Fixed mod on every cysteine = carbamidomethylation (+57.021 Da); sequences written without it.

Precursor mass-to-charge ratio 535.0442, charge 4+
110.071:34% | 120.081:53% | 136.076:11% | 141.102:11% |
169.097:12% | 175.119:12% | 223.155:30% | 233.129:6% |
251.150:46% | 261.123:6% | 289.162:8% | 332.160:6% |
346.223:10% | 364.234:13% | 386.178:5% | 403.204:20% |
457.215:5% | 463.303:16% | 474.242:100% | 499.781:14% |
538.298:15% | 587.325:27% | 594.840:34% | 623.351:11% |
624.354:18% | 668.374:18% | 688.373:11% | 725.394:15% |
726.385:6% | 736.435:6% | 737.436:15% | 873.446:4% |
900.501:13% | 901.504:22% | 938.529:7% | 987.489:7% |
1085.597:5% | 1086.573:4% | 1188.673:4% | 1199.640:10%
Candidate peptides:
  HLLVPERETLFNTLANNR (99%)
Mods: none
Theoretical neutral mass: 2136.1440 Da
Intensity explained: 71%
Bonds covered: 12 of 17
Source protein: Nuclear pore complex protein Nup214 (NUP214, P35658)
Neutral mass: 2136.148 Da
Fragment matches:
110.071:34% "H immonium" | 120.081:53% "F immonium" | 136.076:11% "?" | 141.102:11% "?" |
169.097:12% "?" | 175.119:12% "y_1" | 223.155:30% "a_2" | 233.129:6% "?" |
251.150:46% "b_2" | 261.123:6% "?" | 289.162:8% "y_2" | 332.160:6% "?" |
346.223:10% "b_3-H2O" | 364.234:13% "b_3" | 386.178:5% "y_3-NH3" | 403.204:20% "y_3" |
457.215:5% "y_4-NH3" | 463.303:16% "b_4" | 474.242:100% "y_4" | 499.781:14% "?" |
538.298:15% "b_9++" | 587.325:27% "y_5" | 594.840:34% "b_10++" | 623.351:11% "?" |
624.354:18% "?" | 668.374:18% "b_11++" | 688.373:11% "y_6" | 725.394:15% "b_12++" |
726.385:6% "?" | 736.435:6% "?" | 737.436:15% "?" | 873.446:4% "?" |
900.501:13% "?" | 901.504:22% "?" | 938.529:7% "?" | 987.489:7% "?" |
1085.597:5% "?" | 1086.573:4% "?" | 1188.673:4% "b_10" | 1199.640:10% "?"

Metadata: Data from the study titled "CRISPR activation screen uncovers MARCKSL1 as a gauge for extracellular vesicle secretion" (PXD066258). The sample was sourced from Homo sapiens. The study asks how cells balance plasma membrane budding and late endosome fusion in extracellular vesicle release, following up a CRISPRa screen that identified MARCKSL1 as a regulator of CD63 surface display. These runs are gel bands from TurboID proximity biotinylation pull-downs used to find MARCKSL1 interaction partners in human cells. Protein cleavage by trypsin. Acquired with HCD fragmentation.